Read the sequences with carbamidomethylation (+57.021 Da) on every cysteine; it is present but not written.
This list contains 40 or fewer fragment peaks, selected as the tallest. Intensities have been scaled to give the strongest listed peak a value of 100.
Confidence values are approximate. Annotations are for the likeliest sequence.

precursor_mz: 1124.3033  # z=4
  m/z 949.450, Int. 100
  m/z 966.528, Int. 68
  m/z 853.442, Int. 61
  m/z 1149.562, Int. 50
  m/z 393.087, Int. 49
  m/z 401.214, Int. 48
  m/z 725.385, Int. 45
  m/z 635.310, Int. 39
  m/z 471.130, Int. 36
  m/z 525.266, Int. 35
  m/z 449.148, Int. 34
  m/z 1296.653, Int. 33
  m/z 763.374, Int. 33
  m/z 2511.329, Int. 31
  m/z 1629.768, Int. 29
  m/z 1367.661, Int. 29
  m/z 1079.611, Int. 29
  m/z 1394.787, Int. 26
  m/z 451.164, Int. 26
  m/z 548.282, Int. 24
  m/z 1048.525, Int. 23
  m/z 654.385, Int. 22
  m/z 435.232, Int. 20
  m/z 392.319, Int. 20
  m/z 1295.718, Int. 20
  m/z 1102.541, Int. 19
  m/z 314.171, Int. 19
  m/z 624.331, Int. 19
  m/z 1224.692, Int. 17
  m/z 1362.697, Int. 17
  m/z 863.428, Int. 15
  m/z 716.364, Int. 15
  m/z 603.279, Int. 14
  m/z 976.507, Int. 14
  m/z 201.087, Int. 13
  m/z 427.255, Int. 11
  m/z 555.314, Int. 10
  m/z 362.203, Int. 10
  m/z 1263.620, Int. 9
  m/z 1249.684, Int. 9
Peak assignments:
y3+ +PER 401.214
y4+ +F 548.282
y5+ +S 635.310
y6+ +Q 763.374
y7+ +W 949.450
y8+ +V 1048.525
y9+ +T 1149.562
y10+ +F 1296.653
y11+ +A 1367.661
y13+ +DF 1629.768
b7+ 863.428
b8+ +I 976.507
b11+ +TDA 1263.620
b12+ +V 1362.697
int PYDNI 603.279
int PYDNII 716.364
Leading candidate: FLPYDNIITDAVLSLDEDTVLSTTEVDFAFTVWQSFPER 0.90
Chemical formula: C207H305N45O67; Monoisotopic mass: 4493.1842 Da; Precursor mass error: -0.0 ppm; Matched intensity: 43%; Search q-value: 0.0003; Protein's organism: Homo sapiens; Neutral mass: 4493.184 Da

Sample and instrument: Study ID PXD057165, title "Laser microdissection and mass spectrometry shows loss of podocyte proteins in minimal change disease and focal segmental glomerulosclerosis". In terms of species, the sample is from Homo sapiens. Conditions of this sample: material: kidney glomeruli (laser-microdissected, FFPE biopsy); clinical group: membranous nephropathy. Digestion of the proteins employed trypsin. The instrument used was Q Exactive.